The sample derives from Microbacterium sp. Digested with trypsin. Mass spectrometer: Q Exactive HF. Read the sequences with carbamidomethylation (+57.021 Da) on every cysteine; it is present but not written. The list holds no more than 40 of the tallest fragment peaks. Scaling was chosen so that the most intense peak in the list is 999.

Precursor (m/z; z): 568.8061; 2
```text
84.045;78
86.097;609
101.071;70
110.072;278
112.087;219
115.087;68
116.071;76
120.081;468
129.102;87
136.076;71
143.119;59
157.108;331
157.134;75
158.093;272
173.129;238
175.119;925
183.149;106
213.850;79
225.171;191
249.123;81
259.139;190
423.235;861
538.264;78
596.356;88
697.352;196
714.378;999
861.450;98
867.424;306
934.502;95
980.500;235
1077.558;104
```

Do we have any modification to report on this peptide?
No reportable modification.

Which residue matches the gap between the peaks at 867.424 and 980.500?
The gap equals 113.076 and corresponds to leucine or isoleucine (L/I), which has a residue mass of 113.084.

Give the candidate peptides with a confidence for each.
#1 RISLEDFTR | 0.99

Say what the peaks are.
714.378: b6
175.119: y1
423.235: y3
86.097: imm(L/I)
120.081: imm(F)
157.108: y1-H2O
867.424: y7
158.093: y1-NH3
980.500: y8
112.087: imm(R-NH3)
697.352: b6-NH3
259.139: y2-NH3
861.450: b7
249.123: int(FT)
538.264: y4
84.045: imm(E-H2O)

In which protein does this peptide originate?
Translation initiation factor IF-2 (infB, A0A2T7WXP8, Microbacterium testaceum), residues 721 to 729 (shared; other genes: 3).